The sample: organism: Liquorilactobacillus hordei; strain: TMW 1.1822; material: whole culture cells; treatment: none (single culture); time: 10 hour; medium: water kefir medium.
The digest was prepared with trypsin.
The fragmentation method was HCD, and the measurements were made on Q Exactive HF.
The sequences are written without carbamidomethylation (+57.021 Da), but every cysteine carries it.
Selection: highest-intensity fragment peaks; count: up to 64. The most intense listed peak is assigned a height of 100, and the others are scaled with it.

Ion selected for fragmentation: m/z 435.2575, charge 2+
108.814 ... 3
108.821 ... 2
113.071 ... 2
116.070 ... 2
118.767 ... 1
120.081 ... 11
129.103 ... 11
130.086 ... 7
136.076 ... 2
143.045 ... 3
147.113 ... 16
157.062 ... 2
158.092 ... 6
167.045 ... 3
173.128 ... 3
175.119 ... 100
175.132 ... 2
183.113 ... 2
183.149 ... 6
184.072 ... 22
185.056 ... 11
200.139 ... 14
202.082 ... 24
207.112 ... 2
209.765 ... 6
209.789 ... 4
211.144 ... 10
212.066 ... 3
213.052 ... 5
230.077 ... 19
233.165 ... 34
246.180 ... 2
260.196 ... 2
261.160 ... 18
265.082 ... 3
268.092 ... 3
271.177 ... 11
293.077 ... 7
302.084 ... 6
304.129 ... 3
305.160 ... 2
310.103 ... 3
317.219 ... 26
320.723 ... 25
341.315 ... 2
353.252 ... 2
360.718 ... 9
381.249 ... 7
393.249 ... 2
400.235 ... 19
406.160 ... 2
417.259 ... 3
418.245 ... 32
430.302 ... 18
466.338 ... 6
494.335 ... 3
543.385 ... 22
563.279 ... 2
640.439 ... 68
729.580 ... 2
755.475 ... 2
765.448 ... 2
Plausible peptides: {"NDPLIGLK": 0.95}
Mods: none | Molecular formula: C39H68N10O12 | Precursor error: -1.6 ppm | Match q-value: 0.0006 | Order not fixed by the main ion series: N1-D2
Annotation: {"y1": 147.113, "y2": 260.196, "y3": 317.219, "y4": 430.302, "y5": 543.385, "y6": 640.439, "y6^2": 320.723, "b2": 230.077, "y1-H2O": 129.103, "y1-NH3": 130.086, "b2-H2O": 212.066, "b2-NH3": 213.052, "b3-NH3": 310.103, "a2": 202.082, "internal-PLIG": 381.249, "internal-PLIGL": 494.335}